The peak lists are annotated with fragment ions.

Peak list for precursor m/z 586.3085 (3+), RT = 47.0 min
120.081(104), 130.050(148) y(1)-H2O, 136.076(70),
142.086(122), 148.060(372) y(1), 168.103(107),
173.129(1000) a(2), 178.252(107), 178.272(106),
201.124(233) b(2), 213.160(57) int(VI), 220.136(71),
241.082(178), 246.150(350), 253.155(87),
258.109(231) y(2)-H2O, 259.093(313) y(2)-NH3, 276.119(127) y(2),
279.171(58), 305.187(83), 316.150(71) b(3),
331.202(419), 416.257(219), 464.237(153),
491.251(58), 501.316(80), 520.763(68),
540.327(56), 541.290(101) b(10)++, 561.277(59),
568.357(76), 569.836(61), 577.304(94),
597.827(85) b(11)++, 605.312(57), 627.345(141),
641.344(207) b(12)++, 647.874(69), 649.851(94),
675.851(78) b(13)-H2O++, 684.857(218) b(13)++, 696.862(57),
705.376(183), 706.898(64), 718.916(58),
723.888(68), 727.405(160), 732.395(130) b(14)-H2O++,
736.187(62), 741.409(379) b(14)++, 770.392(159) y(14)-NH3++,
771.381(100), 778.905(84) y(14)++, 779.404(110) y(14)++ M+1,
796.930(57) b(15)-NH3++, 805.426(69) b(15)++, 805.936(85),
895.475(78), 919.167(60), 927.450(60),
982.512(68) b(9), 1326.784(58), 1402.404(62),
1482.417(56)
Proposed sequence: SLDSGHEKKVISSLQE - 99%
Modified residues: none
Calculated monoisotopic mass: 1755.9003 Da
Cleavages seen: 9 of 15
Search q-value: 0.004
Order not fixed by the main ion series: S1-L2, S4-K9

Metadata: Derived from Homo sapiens. Sample details: clinical group: acute myeloid leukemia; extract: HLA-bound peptides (immunoprecipitation). Keep in mind that nobody digested this sample with a protease before measuring it. Fragmented by HCD.